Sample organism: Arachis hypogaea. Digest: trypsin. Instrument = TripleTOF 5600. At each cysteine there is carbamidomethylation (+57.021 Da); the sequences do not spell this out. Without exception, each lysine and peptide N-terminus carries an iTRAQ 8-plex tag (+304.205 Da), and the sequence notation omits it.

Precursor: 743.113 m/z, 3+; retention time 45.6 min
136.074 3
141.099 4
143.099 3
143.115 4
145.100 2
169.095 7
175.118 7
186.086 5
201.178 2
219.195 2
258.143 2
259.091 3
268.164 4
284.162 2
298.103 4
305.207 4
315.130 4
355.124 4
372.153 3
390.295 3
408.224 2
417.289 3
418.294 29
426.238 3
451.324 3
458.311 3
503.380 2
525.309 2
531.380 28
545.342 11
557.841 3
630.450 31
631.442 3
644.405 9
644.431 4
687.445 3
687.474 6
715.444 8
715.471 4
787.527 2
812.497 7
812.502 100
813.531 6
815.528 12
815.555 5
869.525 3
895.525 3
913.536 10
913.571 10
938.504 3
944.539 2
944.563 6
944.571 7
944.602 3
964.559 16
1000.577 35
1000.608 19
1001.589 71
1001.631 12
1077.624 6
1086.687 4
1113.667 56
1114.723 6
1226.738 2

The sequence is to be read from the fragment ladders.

A neutral mass of 2226.317 Da follows from the precursor at m/z 743.113 with charge 3+.

Stepping through the y ions from the C-terminus, beginning from water plus a proton (19.018):
y1 175.118: +156.100 = R
y? 458.311: +283.193 = an unassigned stretch
y? 545.342: +87.031 = S
y? 644.405: +99.063 = V
y? 715.444: +71.039 = A
y? 812.497: +97.053 = P
y? 913.536: +101.039 = T
y? 1000.577: +87.041 = S
y? 1113.667: +113.090 = L/I
y? 1226.738: +113.071 = L/I
MH+ exceeds the last y ion by 1000.59, corresponding to an unassigned stretch

b ions in order from the N-terminus, measured from a proton (1.007):
b1 418.294: +417.287 = L/I with the terminal +304.21
b2 531.380: +113.086 = L/I
b3 630.450: +99.070 = V
b4 687.474: +57.024 = G
b5 815.528: +128.054 = Q
b6 944.571: +129.043 = E
b7 1001.589: +57.018 = G

Putting the steps together: LLVGQEGLLSTPAVS[283.193 Da]R. This is not a full sequence. Read L as L or I.

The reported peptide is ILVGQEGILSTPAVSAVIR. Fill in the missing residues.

The gap of 283.193 is AVI, calculated 283.190.
Whole peptide: calculated 2226.325 Da, measured 2226.317.

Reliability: confident, 99%
Marked peaks: 1001.589 (b7), 1113.667 (y11), 1000.577 (y10), 630.450 (b3), 418.294 (b1), 531.380 (b2), 815.528 (b5), 545.342 (y5), 913.536 (y9), 644.405 (y6), 715.444 (y7), 944.571 (b6), 169.095 (int(PA)), 812.497 (y8), 175.118 (y1), 687.474 (b4), 186.086 (int(GQ)), 315.130 (int(GQE)), 268.164 (int(PAV)), 390.295 (a1), 458.311 (y4), 372.153 (int(GQEG)), 895.525 (y9-H2O), 258.143 (int(AVS)), 787.527 (a5), 1226.738 (y12), 503.380 (a2)